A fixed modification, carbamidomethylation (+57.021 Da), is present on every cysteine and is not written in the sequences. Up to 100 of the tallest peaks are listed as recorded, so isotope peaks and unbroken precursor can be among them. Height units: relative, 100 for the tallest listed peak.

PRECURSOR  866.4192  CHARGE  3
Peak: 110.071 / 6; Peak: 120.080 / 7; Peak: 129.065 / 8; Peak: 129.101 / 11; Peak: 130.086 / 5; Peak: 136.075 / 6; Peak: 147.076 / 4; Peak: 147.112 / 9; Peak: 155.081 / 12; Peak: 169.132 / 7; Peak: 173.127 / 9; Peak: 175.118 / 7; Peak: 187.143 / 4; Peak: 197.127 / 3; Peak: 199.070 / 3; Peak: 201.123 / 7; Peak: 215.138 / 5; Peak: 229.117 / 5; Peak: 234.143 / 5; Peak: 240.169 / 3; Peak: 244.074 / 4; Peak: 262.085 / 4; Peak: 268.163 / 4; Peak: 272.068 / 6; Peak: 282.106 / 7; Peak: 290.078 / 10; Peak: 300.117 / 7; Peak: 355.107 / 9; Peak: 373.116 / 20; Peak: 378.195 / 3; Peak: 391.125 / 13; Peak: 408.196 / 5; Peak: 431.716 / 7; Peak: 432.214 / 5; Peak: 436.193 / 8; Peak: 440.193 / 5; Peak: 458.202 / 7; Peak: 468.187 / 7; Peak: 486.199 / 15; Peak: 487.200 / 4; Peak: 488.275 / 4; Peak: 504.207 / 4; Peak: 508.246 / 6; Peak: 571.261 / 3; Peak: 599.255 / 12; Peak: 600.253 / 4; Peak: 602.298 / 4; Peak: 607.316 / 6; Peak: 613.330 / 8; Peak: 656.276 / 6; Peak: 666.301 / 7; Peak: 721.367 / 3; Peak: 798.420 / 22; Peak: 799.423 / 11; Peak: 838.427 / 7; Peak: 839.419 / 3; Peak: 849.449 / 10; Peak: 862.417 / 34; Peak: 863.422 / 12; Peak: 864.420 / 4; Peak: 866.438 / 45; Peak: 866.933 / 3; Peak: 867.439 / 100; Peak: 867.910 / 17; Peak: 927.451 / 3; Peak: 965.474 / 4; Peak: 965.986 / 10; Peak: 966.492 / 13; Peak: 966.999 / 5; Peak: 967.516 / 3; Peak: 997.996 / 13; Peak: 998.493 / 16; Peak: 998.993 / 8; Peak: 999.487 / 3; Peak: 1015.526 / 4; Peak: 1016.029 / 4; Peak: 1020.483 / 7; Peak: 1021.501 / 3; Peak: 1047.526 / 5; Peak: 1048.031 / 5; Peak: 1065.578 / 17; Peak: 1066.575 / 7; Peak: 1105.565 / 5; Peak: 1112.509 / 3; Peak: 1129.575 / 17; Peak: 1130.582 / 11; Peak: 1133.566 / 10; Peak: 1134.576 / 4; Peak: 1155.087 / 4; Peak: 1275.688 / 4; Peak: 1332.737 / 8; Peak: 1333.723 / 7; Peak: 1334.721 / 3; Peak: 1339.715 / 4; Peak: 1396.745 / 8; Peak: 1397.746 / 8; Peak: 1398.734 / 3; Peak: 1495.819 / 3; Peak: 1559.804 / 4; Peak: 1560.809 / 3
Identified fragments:
| m/z | ion |
|---|---|
| 175.118 | y1 +R |
| 666.301 | y5 |
| 862.417 | y7 +PV |
| 431.716 | y7++ |
| 1129.575 | y10 +PGI |
| 1339.715 | y12 +PI |
| 1396.745 | y13 +G |
| 1559.804 | y14 +Y |
| 997.996 | y18++ |
| 1047.526 | y19++ +V |
| 290.078 | b2 +EC |
| 391.125 | b3 +T |
| 504.207 | b4 +I |
| 602.298 | y5-CH4SO |
| 798.420 | y7-CH4SO |
| 508.246 | y9-NH3++ |
| 1065.578 | y10-CH4SO |
| 613.330 | y11-NH3++ |
| 1332.737 | y13-CH4SO |
| 1015.526 | y19-CH4SO++ |
| 272.068 | b2-H2O |
| 373.116 | b3-H2O |
| 486.199 | b4-H2O |
| 262.085 | a2 |
| 268.163 | int(GPI) |
| 436.193 | int(PSNH) |
| 599.255 | int(PSNHY) |
| 656.276 | int(PSNHYG) |
| 110.071 | imm H |
| 136.075 | imm Y |
| 432.214 | y7++ iso1 |
| 487.200 | b4-H2O iso1 |
| 600.253 | int(PSNHY) iso1 |
| 799.423 | y7-CH4SO iso1 |
| 863.422 | y7 iso1 |
| 864.420 | y7 iso2 |
| 998.493 | y18++ iso1 |
| 998.993 | y18++ iso2 |
| 999.487 | y18++ iso3 |
| 1016.029 | y19-CH4SO++ iso1 |
| 1048.031 | y19++ iso1 |
| 1066.575 | y10-CH4SO iso1 |
| 1130.582 | y10 iso1 |
| 1397.746 | y13 iso1 |
| 1560.809 | y14 iso1 |
Call: ECTIVPSNHYGPIPGIPVGTM[+15.9949]WR [98%]
Molecular formula: C116H177N31O33S2; Calculated monoisotopic mass: 2596.2566 Da; Share of listed intensity explained: 46%; Species: Homo sapiens; Neutral mass: 2596.236 Da; Order not shown by the fragments: E1-C2, P6-H9, P12-I13, P14-I16, P17-V18, G19-W22

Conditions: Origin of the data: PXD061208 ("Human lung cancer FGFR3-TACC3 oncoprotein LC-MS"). This one is from Homo sapiens. Sample conditions: strain: A549; material: cell lysate immunoprecipitate; extract: anti-FLAG immunoprecipitation. Protein cleavage by trypsin. Instrument: Orbitrap Exploris 480 (fragmentation by HCD).